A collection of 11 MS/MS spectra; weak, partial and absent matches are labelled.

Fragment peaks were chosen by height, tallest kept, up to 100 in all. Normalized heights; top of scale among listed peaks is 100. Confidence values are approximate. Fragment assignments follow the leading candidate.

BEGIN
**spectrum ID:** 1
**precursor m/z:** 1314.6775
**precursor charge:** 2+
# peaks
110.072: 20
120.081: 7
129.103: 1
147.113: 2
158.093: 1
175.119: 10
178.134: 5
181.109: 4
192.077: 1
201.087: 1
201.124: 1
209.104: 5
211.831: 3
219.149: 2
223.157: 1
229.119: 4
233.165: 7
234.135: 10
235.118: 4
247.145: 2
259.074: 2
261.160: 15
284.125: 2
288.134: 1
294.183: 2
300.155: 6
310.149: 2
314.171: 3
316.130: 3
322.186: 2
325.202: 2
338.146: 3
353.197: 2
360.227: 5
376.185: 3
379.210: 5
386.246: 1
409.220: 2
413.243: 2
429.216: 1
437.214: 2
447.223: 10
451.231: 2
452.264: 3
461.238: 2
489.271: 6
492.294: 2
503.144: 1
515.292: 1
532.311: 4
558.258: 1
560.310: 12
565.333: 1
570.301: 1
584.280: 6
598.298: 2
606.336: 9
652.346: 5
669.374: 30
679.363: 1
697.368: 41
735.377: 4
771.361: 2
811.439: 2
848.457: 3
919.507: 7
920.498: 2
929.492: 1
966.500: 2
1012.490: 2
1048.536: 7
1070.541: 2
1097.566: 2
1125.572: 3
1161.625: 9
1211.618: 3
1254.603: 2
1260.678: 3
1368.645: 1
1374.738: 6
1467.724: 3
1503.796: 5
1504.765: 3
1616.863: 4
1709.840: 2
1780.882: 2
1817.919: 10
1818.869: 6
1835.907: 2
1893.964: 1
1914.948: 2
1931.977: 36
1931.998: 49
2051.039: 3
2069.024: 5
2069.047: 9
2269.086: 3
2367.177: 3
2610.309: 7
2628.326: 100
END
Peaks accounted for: y1 at 175.119, y2 at 322.186, y3 at 379.210, y4 at 492.294, y5 at 606.336, y6 at 735.377, y7 at 848.457, y8 at 919.507, y9 at 1048.536, y10 at 1161.625, y11 at 1260.678, y12 at 1374.738, y13 at 1503.796, y14 at 1616.863, y16 at 1931.977, y16(2+) at 966.500, y17 at 2069.047, y18(2+) at 1070.541, y19 at 2269.086, b2 at 261.160, b3 at 360.227, b4 at 489.271, b5 at 560.310, b6 at 697.368, b8 at 1012.490, b9 at 1125.572, b10 at 1254.603, b11 at 1368.645, b12 at 1467.724, b14 at 1709.840, b15 at 1780.882, b16 at 1893.964, y1-NH3 at 158.093, y15-NH3 at 1817.919, y16-NH3 at 1914.948, y17-H2O at 2051.039, b6-H2O at 679.363, a2 at 233.165, a5 at 532.311, a6 at 669.374, internal AH-CO at 181.109, internal EA at 201.087, internal VE-CO at 201.124, internal AH at 209.104, internal FV-CO at 219.149, internal VE at 229.119, internal HP at 235.118, internal FV at 247.145, internal PW(diox)-CO at 288.134, internal VEA at 300.155, internal LEA at 314.171, internal PW(diox) at 316.130, internal EAH at 338.146, internal FVE at 376.185, internal PW(diox)I at 429.216, internal VEAH at 437.214, internal FVEA at 447.223, internal PW(diox)IE at 558.258, internal PW(diox)IENV at 771.361, Imm-H at 110.072, Imm-F at 120.081
Proposed sequence: IFVEAHPW(diox)IENVLEAIENLGFR (fairly confident)
Modified residues: dioxidation on W8
Bond coverage: 19 of 21

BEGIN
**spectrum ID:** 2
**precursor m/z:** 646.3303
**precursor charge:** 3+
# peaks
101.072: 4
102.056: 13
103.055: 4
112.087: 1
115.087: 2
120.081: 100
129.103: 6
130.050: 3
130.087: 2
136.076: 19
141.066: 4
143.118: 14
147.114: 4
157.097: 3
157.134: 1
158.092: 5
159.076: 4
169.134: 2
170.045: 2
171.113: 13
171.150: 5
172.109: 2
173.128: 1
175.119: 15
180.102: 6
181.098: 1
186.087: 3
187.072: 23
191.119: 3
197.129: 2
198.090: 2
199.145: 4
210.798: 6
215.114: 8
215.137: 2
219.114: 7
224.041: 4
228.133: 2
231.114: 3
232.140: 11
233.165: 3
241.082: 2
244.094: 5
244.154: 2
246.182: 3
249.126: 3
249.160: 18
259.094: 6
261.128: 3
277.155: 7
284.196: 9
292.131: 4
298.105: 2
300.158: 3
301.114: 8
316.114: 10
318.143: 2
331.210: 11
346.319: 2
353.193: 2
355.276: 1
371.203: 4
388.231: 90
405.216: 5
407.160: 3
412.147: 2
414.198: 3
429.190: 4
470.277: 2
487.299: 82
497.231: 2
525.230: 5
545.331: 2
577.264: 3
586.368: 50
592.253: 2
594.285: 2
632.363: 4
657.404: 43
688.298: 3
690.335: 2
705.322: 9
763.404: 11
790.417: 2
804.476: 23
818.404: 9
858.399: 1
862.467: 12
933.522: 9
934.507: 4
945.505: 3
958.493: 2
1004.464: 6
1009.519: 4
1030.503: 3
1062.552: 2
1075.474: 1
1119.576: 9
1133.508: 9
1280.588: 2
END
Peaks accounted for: y1 at 175.119, y2 at 232.140, y3 at 331.210, y4 at 388.231, y5 at 487.299, y5(2+) at 244.154, y6 at 586.368, y7 at 657.404, y8 at 804.476, y9 at 933.522, y10 at 1062.552, y11 at 1119.576, b2 at 277.155, b3 at 405.216, b5 at 577.264, b6 at 705.322, b7 at 818.404, b9 at 1004.464, b10 at 1133.508, b11 at 1280.588, y1-NH3 at 158.092, y2-NH3 at 215.114, y4-NH3 at 371.203, y5-NH3 at 470.277, b6-NH3 at 688.298, b8-NH3 at 858.399, a2 at 249.160, internal VG-CO at 129.103, internal IG-CO at 143.118, internal VG at 157.097, internal GE-CO at 159.076, internal IG at 171.113, internal VV-CO at 171.150, internal GQ at 186.087, internal GE at 187.072, internal FA-CO at 191.119, internal VV at 199.145, internal FA at 219.114, internal EE-H2O at 241.082, internal QN(deam) at 244.094, internal EE at 259.094, internal YQ at 292.131, internal GEE-H2O at 298.105, internal IGE at 300.158, internal QN(deam)G at 301.114, internal GEE at 316.114, internal N(deam)GQI at 414.198, Imm-Q at 101.072, Imm-E at 102.056, Imm-R-NH3 at 112.087, Imm-F at 120.081, Imm-Y at 136.076
Proposed sequence: LYQN(deam)GQIGEEFAVVGVGR (fairly confident)
Modified residues: deamidation on N4
Bond coverage: 15 of 17

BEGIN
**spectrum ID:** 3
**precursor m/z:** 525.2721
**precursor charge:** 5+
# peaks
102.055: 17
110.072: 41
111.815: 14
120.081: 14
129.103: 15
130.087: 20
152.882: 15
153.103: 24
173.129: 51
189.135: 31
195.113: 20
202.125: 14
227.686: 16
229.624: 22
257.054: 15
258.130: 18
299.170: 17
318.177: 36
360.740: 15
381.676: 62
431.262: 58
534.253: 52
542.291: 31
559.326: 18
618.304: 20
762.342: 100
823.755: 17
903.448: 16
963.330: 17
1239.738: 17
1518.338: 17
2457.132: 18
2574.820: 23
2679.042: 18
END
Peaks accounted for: y1 at 189.135, y2 at 318.177, y3 at 431.262, y4 at 559.326, b7 at 903.448, b10(2+) at 618.304, y4-NH3 at 542.291, Imm-E at 102.055, Imm-H at 110.072, Imm-F at 120.081
Proposed sequence: LRFDFSHFGQVTKEELEQIER(me) (doubtful); LRFDFSHFGQVTKEELEQIE(me)R (doubtful)
The site of the modification is ambiguous.

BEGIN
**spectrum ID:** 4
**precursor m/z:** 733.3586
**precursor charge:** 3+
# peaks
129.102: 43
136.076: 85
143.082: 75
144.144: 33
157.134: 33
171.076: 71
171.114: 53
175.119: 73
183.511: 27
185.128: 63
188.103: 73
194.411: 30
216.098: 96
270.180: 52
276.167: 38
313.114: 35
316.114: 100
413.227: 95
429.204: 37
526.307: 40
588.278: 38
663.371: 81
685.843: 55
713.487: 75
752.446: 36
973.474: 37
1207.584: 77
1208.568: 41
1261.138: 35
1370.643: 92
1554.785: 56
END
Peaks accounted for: y1 at 175.119, y2 at 276.167, y3 at 413.227, y4 at 526.307, y5 at 663.371, y13 at 1554.785, b2 at 216.098, b3-H2O at 313.114, b9-H2O at 973.474, a2 at 188.103, internal AL-CO at 157.134, internal AL at 185.128, internal DEA at 316.114, Imm-Y at 136.076
Proposed sequence: NTDEALLAYQN(-nh3)GYVHLHTR (tentative); NTDEALLAYQ(-nh3)NGYVHLHTR (doubtful)
The site of the modification is ambiguous.

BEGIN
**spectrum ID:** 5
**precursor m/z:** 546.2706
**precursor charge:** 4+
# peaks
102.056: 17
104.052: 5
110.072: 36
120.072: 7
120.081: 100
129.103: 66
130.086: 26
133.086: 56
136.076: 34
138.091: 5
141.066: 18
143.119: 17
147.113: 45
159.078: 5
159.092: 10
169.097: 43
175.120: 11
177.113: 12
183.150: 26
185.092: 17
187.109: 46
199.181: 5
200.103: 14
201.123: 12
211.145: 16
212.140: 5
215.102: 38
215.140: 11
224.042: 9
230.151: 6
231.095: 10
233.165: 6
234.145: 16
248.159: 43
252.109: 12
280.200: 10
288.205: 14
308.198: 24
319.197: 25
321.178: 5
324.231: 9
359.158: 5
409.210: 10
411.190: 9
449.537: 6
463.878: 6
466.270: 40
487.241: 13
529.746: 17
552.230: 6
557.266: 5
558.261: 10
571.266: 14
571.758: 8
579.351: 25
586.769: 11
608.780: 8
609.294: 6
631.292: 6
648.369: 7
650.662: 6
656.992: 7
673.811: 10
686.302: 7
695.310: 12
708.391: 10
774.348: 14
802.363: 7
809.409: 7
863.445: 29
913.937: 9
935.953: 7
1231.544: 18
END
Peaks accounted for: y1 at 147.113, y2 at 248.159, y3 at 319.197, y4 at 466.270, y5 at 579.351, y6 at 708.391, y11 at 1231.544, y13(2+) at 695.310, y15(2+) at 774.348, y18(2+) at 935.953, b2 at 215.102, b4 at 409.210, y1-H2O at 129.103, y1-NH3 at 130.086, y2-H2O at 230.151, y13-H2O(2+) at 686.302, a2 at 187.109, internal PPI at 308.198, internal PIL at 324.231, Imm-E at 102.056, Imm-F at 120.081
Proposed sequence: VDPPILTGSAPEGTTELFATK and a calcium ion in place of two protons (+37.947 Da), position not fixed by the fragments (fairly confident)

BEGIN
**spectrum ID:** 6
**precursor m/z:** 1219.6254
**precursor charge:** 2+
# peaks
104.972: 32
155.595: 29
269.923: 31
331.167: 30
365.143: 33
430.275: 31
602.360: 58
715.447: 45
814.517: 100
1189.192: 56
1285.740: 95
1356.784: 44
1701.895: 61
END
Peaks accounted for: y4 at 430.275, y6 at 602.360, y7 at 715.447, y8 at 814.517, y13 at 1285.740, y14 at 1356.784, y17 at 1701.895, internal SNY at 365.143
Proposed sequence: ITGTSNYEDTAGSDIVVITAGIAR(me) (doubtful)

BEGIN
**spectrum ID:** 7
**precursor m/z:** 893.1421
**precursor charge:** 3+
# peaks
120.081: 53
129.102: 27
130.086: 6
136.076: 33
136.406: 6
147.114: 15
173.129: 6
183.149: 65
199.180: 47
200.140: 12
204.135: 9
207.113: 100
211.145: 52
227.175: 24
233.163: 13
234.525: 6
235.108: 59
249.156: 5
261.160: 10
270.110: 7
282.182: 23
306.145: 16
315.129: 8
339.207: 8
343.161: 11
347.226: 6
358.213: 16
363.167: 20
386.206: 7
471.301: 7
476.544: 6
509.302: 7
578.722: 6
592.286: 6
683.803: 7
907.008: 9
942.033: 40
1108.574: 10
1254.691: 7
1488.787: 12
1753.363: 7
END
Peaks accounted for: -
Proposed sequence: unknown

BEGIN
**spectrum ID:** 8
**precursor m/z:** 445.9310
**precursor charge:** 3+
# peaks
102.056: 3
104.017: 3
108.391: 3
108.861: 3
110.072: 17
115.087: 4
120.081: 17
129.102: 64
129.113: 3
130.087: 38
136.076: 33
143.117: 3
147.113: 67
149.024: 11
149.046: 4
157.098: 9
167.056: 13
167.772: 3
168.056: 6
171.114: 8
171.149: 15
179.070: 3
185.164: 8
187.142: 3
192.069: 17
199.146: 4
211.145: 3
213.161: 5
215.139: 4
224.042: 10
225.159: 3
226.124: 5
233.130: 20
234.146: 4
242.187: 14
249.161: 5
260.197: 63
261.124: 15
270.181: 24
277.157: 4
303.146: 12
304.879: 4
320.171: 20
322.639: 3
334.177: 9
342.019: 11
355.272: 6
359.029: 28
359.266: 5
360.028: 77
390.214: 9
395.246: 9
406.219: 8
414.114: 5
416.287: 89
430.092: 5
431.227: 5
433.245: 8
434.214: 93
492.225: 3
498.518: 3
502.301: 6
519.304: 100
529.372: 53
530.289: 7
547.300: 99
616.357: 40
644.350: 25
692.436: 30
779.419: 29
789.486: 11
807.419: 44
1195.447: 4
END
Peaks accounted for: y1 at 147.113, y2 at 260.197, y3 at 359.266, y4 at 416.287, y5 at 529.372, y6 at 692.436, y7 at 789.486, y7(2+) at 395.246, b2 at 320.171, b3 at 434.214, b4 at 547.300, b5 at 644.350, b6 at 807.419, y1-H2O at 129.102, y1-NH3 at 130.087, y2-H2O at 242.187, b2-NH3 at 303.146, b9-NH3(2+) at 530.289, a3 at 406.219, a4 at 519.304, a5 at 616.357, a6 at 779.419, internal IG-CO at 143.117, internal GV at 157.098, internal IG at 171.114, internal VL-CO at 185.164, internal LP at 211.145, internal VL at 213.161, internal PY-CO at 233.130, internal YI-CO at 249.161, internal PY at 261.124, internal IGV at 270.181, internal YI at 277.157, internal YIG at 334.177, internal PYIG at 431.227, internal YIGV at 433.245, Imm-R at 129.113, Imm-Y at 136.076
Proposed sequence: YRNLPYIGVLK (confident)
Modified residues: none
Bond coverage: 9 of 10

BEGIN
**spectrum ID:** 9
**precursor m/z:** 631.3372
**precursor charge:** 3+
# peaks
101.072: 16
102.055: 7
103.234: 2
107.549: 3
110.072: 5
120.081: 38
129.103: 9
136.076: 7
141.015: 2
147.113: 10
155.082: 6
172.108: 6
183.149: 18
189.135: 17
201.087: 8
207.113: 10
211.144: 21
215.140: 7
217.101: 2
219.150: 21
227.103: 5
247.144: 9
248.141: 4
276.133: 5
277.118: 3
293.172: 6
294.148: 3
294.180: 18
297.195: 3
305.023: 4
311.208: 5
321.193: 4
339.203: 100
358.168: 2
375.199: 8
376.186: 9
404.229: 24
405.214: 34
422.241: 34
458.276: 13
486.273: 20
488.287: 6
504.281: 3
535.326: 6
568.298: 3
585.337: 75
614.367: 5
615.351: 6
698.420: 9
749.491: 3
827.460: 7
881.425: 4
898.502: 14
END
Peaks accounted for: y1 at 189.135, y3 at 375.199, y4 at 488.287, y5 at 585.337, y5(2+) at 293.172, y6 at 698.420, y7 at 827.460, y8 at 898.502, b2 at 247.144, b3 at 376.186, b8 at 881.425, y1-NH3 at 172.108, y3-NH3 at 358.168, a2 at 219.150, internal PGIA at 339.203, Imm-E at 102.055, Imm-F at 120.081
Proposed sequence: FVEFFGPGIAELPLADR(me) (fairly confident)
Modified residues: methylation on R17
Bond coverage: 10 of 16

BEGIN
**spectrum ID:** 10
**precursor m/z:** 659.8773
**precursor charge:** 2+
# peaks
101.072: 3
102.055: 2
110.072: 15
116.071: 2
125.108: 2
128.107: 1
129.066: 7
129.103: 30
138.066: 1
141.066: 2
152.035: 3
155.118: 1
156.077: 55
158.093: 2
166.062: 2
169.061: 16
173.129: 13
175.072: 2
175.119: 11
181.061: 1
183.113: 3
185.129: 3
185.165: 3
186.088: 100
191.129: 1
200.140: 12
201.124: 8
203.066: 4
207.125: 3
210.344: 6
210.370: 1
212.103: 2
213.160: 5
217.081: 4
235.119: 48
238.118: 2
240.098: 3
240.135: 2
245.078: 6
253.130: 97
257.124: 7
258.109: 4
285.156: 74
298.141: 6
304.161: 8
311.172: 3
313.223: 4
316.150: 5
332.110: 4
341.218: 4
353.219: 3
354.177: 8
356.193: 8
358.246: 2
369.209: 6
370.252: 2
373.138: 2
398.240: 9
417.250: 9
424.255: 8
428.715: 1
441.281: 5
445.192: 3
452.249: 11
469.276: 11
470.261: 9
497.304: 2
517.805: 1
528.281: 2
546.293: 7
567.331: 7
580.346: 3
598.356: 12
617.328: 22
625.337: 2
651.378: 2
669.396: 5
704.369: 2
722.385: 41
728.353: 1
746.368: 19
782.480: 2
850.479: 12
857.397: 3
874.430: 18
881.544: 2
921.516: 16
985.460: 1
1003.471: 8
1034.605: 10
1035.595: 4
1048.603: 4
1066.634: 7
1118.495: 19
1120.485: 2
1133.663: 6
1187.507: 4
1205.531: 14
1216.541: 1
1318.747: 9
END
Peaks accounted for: y1 at 156.077, y2 at 253.130, y3 at 354.177, y6 at 625.337, y7 at 722.385, y8 at 850.479, y9 at 921.516, y10 at 1034.605, y10(2+) at 517.805, y11 at 1133.663, b2 at 186.088, b3 at 285.156, b4 at 398.240, b5 at 469.276, b11 at 1066.634, y1-H2O at 138.066, y2-H2O at 235.119, y6-H2O(2+) at 304.161, y7-H2O at 704.369, b2-NH3 at 169.061, b5-NH3 at 452.249, b6-NH3 at 580.346, a2 at 158.093, a5 at 441.281, p at 1318.747, internal LA at 185.129, internal VL-CO at 185.165, internal AK at 200.140, internal VL at 213.160, internal LAK at 313.223, internal QVL at 341.218, internal PGTIT at 470.261, Imm-Q at 101.072, Imm-H at 110.072
Proposed sequence: GQVLAKPGTITPH (confident)
Modified residues: none
Bond coverage: 9 of 12
Specificity: one end was not made by the enzyme

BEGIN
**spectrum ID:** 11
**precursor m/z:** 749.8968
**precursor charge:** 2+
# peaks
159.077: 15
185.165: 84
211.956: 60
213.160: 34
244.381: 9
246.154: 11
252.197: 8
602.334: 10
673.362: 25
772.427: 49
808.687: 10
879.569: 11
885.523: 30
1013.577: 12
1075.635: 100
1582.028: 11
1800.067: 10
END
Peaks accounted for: -
Proposed sequence: unknown

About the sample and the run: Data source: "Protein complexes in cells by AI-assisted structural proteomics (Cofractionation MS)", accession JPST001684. The sample originates from Bacillus subtilis subsp. subtilis str. 168. The digesting enzyme was trypsin. Mass spectrometer: Q Exactive.